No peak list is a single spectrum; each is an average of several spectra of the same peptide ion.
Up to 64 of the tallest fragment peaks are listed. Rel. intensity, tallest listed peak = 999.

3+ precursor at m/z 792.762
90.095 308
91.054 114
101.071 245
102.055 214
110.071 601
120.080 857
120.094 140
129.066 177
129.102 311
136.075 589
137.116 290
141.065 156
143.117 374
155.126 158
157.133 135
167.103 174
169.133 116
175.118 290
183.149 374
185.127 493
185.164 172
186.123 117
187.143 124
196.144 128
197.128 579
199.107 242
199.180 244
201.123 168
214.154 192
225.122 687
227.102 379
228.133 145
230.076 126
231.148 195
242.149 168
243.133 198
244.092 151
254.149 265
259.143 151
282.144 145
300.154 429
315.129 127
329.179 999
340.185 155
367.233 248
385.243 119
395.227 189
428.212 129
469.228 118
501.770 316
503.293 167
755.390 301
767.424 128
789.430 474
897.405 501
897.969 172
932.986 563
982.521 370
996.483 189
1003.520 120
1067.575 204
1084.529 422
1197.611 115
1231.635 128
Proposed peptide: ELGLVATDTLR(+10)LPMTPITDSGR(+10)
Confidence in the match: 0.99
Mods: a heavy SILAC label on R11 and a heavy SILAC label on R22 | Monoisotopic mass: 2375.2633 Da | Intensity explained: 35% | Organism: Escherichia coli
Fragment annotation: a1 = 102.055; y1 = 185.127; b2-H2O = 225.122; y2 = 242.149; b2 = 243.133; b3-H2O = 282.144; b3 = 300.154; y3 = 329.179; int LVAT = 385.243; b4-H2O = 395.227; y7 = 755.390; y14++ = 789.430; y17++ = 932.986; y18++ = 982.521; y20++ = 1067.575; y10 = 1084.529; y11 = 1197.611

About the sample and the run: The sample originates from Escherichia coli. MS/MS fragmentation: HCD.